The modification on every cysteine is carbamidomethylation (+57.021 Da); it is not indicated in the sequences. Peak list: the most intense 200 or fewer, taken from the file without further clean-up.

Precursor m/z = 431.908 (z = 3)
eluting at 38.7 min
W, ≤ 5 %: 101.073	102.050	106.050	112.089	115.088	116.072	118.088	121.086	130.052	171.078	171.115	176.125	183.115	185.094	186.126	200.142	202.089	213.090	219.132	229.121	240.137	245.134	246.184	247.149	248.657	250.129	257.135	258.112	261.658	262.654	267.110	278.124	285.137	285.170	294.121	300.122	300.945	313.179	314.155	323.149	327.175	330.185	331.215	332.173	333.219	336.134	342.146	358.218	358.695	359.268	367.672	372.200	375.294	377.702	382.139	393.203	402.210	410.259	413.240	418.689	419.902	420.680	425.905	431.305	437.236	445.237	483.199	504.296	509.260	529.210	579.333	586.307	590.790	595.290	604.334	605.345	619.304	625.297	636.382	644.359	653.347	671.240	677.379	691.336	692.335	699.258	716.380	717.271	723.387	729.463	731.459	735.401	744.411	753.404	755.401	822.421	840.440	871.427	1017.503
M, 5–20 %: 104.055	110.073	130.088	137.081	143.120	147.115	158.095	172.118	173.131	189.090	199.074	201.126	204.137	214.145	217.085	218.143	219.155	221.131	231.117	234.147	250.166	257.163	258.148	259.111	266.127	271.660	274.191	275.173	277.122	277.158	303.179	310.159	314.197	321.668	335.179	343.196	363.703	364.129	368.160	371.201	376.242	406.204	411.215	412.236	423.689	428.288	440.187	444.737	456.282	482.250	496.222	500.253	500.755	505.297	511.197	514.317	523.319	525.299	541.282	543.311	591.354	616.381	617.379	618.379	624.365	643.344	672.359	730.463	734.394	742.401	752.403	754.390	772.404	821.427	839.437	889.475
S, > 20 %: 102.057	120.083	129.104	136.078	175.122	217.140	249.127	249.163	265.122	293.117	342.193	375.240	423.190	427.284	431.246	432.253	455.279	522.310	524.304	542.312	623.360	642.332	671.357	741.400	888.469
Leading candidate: RGAGISETFTVR
Match confidence: 99%
Modified residues: none
Chemical formula: C55H92N18O18
Monoisotopic mass: 1292.6837 Da
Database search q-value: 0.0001
Protein: Large ribosomal subunit protein bL19 (rplS, A0A1D2L9U0)
Residues: 50-61
Neutral mass: 1292.702 Da
Annotated peaks:
175.12,y1
274.19,y2
375.24,y3
522.31,y4
261.66,y4^2+
623.36,y5
752.40,y6
839.44,y7
285.17,b3
342.19,b4
455.28,b5
542.31,b6
271.66,b6^2+
671.36,b7
772.40,b8
158.10,y1-NH3
257.16,y2-NH3
358.22,y3-NH3
504.30,y4-H2O
605.35,y5-H2O
303.18,y5-H2O^2+
734.39,y6-H2O
821.43,y7-H2O
411.22,y7-H2O^2+
524.30,b6-H2O
262.65,b6-H2O^2+
653.35,b7-H2O
327.18,b7-H2O^2+
754.39,b8-H2O
377.70,b8-H2O^2+
314.20,a4
427.28,a5
514.32,a6
744.41,a8
425.91,parent-H2O^3+
240.14,internal-GIS-H2O
258.15,internal-GIS
102.06,immonium E
112.09,immonium R-NH3
120.08,immonium F
121.09,immonium F isotope
176.13,y1 isotope
343.20,b4 isotope
376.24,y3 isotope
428.29,a5 isotope
456.28,b5 isotope
543.31,b6 isotope
624.37,y5 isotope
672.36,b7 isotope
735.40,y6-H2O isotope
753.40,y6 isotope
840.44,y7 isotope
Another precursor seems to contribute: LYEFVTEHQK, 3+, precursor 431.89. Ions: y1 147.12, y2 275.17, b2 277.16, b3 406.20, y3 412.24, y4 541.28, y5 642.33, y6 741.40, y7 888.47

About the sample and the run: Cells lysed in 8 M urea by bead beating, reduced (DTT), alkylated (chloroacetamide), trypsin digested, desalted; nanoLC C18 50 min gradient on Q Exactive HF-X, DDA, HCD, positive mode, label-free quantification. The sample: material: bacterial cells; medium: meat simulation medium; time: exponential growth phase. Digestion was done with trypsin. Instrument: Q Exactive HF-X (fragmentation by HCD).